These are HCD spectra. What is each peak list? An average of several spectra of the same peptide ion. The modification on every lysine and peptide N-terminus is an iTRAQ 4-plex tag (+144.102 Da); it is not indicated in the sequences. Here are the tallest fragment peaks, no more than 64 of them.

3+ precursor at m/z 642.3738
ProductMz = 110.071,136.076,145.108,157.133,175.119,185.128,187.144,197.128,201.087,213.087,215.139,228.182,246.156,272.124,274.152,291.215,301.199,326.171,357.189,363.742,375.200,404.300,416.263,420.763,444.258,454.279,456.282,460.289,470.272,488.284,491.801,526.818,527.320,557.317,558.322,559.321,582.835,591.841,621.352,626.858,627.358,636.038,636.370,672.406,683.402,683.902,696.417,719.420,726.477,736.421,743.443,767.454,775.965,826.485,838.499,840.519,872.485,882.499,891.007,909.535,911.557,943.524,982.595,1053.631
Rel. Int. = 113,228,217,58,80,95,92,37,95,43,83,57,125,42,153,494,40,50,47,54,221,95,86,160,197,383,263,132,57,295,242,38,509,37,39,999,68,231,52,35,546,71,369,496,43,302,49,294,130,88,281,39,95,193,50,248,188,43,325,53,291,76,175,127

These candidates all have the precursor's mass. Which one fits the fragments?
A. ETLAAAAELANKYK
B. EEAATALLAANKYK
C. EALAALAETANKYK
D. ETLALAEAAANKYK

D, namely ETLALAEAAANKYK. The counts of b and y ions that match are 17 for A, 14 for B, 11 for C and 27 for D.

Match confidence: 0.99
Ions assigned: 291.22 (y1+) | 454.28 (y2+) | 726.48 (y3+) | 363.74 (y3++) | 840.52 (y4+) | 420.76 (y4++) | 911.56 (y5+) | 456.28 (y5++) | 982.60 (y6+) | 491.80 (y6++) | 1053.63 (y7+) | 527.32 (y7++) | 591.84 (y8++) | 627.36 (y9++) | 683.90 (y10++) | 719.42 (y11++) | 775.97 (y12++) | 826.49 (y13++) | 274.15 (b1+) | 375.20 (b2+) | 488.28 (b3+) | 559.32 (b4+) | 672.41 (b5+) | 743.44 (b6+) | 872.49 (b7+) | 943.52 (b8+) | 736.42 (b12++) | 582.84 (y8-H2O++) | 767.45 (y12-NH3++) | 357.19 (b2-H2O+) | 470.27 (b3-H2O+) | 246.16 (a1+) | 460.29 (a3+) | 636.37 (p-H2O+++) | 157.13 (internal LA-CO) | 185.13 (internal LA) | 187.14 (internal TL-CO) | 197.13 (internal TL-H2O) | 201.09 (internal AE) | 215.14 (internal TL) | 272.12 (internal AEA) | 621.35 (internal ANKY) | 136.08 (imm. Y) | 145.11 (tag ion)